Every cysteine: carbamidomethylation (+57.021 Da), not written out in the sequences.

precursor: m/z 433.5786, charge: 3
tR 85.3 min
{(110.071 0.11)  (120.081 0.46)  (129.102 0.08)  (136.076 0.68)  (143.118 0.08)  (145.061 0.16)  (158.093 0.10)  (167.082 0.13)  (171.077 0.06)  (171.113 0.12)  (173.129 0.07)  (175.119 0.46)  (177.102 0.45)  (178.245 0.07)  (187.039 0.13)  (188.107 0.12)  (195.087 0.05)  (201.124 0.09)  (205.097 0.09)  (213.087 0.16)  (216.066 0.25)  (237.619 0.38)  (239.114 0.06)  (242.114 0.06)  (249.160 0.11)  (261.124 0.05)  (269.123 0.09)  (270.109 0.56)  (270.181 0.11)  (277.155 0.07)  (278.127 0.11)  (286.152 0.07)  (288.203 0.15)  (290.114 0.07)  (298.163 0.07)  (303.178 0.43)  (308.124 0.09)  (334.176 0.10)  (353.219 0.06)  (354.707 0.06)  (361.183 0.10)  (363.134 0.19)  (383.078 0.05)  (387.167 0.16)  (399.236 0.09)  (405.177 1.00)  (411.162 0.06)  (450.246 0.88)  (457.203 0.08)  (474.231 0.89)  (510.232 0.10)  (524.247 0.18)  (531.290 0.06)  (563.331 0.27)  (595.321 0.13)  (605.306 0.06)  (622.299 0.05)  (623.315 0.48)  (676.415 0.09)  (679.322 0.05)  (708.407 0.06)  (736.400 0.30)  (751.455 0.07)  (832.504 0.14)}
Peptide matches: {"LDTHGVIIFGAR": 0.99}
Mods: none; Molecular formula: C59H95N17O16; Mass error: -0.2 ppm; Share of listed intensity explained: 37%; Bonds covered: 7 of 11; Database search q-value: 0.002; Source protein: Collagen alpha-2(XI) chain (COL11A2, P13942); Position in protein: 183-194; Taxon: Homo sapiens
Ions assigned: imm. H at 110.071, imm. F at 120.081, y1-17 at 158.093, y1 at 175.119, a2 at 201.124, int(GVI) at 270.181, y3-17 at 286.152, y3 at 303.178, int(DTHG) at 411.162, y4 at 450.246, b5 at 524.247, y5 at 563.331, a6 at 595.321, b6-18 at 605.306, b6 at 623.315, y6 at 676.415, a7 at 708.407, b7 at 736.400, y8 at 832.504

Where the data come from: The sample material stems from Homo sapiens. Conditions of this sample: material: intervertebral disc; extract: 4M guanidine hydrochloride extract, tryptic peptides; fraction: high pH reversed-phase fraction 2. Digestion enzyme: trypsin. MS instrument: Orbitrap Fusion Lumos | fragmentation: HCD.